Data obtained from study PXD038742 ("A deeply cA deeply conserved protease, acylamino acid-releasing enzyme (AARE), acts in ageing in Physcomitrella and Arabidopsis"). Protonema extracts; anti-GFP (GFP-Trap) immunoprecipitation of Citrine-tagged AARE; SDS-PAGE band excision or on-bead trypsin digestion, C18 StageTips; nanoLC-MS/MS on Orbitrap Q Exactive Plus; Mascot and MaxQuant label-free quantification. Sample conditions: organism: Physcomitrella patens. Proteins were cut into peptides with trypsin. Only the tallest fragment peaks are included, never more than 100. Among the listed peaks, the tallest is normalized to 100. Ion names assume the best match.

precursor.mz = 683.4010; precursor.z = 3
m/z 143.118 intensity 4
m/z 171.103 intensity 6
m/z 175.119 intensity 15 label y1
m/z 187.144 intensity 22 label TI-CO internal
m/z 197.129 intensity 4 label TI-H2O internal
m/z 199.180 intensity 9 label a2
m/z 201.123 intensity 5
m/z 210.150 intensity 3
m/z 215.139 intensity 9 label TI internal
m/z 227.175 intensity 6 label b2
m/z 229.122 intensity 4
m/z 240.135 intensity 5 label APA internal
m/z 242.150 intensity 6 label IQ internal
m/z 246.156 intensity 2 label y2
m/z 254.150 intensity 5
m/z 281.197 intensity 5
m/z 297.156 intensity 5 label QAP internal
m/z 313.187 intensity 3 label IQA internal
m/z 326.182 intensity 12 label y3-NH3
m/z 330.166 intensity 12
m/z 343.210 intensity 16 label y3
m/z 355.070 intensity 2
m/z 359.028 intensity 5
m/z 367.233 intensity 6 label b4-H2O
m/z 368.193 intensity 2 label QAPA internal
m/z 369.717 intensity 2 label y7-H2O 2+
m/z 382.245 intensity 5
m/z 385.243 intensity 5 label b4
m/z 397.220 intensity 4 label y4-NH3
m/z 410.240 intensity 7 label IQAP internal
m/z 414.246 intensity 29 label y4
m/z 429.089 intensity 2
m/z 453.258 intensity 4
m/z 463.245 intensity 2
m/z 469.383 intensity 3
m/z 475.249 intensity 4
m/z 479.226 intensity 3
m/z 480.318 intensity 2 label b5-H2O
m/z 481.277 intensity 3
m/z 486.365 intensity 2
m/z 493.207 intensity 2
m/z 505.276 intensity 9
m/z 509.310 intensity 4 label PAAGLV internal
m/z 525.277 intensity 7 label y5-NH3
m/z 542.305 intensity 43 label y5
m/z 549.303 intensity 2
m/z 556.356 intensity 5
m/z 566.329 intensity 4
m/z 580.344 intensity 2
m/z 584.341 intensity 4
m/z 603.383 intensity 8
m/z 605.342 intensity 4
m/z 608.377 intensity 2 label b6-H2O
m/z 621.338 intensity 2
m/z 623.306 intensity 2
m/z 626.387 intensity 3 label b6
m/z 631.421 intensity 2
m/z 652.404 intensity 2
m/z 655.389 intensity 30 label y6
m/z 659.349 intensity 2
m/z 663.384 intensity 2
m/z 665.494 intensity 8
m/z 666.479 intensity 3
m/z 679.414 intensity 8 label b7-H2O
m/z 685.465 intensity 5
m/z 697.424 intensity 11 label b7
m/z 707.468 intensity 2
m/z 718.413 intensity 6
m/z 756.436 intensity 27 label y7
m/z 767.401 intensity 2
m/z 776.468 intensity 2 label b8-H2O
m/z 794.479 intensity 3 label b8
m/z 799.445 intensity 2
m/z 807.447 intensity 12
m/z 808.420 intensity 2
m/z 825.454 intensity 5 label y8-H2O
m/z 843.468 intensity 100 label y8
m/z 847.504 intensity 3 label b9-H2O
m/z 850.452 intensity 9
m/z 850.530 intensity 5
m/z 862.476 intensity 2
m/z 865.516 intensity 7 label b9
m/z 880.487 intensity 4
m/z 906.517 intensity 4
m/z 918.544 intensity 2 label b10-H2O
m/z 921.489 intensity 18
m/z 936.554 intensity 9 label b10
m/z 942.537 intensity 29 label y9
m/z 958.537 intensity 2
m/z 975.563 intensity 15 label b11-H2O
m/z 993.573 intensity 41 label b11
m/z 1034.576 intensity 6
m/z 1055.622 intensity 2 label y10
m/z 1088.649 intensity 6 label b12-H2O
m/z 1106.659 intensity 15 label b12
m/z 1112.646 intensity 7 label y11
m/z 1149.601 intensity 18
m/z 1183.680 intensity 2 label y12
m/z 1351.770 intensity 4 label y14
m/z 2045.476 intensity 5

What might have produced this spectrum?
#1 LLGTIQAPAAGLVSTLQAPAR: 99%

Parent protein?
Large ribosomal subunit protein uL10c (LOC112286105, A9TBU0, Physcomitrium patens), residues 184 to 204.